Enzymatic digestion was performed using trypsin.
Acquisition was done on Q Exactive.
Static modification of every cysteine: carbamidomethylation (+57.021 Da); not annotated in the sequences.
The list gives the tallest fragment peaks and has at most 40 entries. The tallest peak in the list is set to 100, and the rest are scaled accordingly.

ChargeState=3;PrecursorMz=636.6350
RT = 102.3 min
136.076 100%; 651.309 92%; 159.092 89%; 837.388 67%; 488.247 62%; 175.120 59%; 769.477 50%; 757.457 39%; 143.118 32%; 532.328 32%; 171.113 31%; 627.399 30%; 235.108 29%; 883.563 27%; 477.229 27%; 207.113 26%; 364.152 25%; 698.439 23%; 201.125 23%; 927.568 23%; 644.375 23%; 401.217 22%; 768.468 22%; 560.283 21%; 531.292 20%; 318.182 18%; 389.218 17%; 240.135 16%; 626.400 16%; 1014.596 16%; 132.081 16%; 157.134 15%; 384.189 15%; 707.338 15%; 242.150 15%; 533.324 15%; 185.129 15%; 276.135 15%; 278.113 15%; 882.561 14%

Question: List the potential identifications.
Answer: YAELIYNGFWYSPER
Reliability: 99%

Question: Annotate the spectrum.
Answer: 136.076 imm(Y), 159.092 imm(W), 175.120 y1, 207.113 a2, 235.108 b2, 278.113 int. YN, 364.152 b3, 384.189 y3-NH3, 401.217 y3, 477.229 b4, 488.247 y4, 651.309 y5, 707.338 y11-H2O 2+, 837.388 y6
Likely co-fragmented peptide: GSLSGILIDIAGR (2+, m/z 636.37): 531.292 y5, 644.375 y6, 757.457 y7, 927.568 y9, 1014.596 y10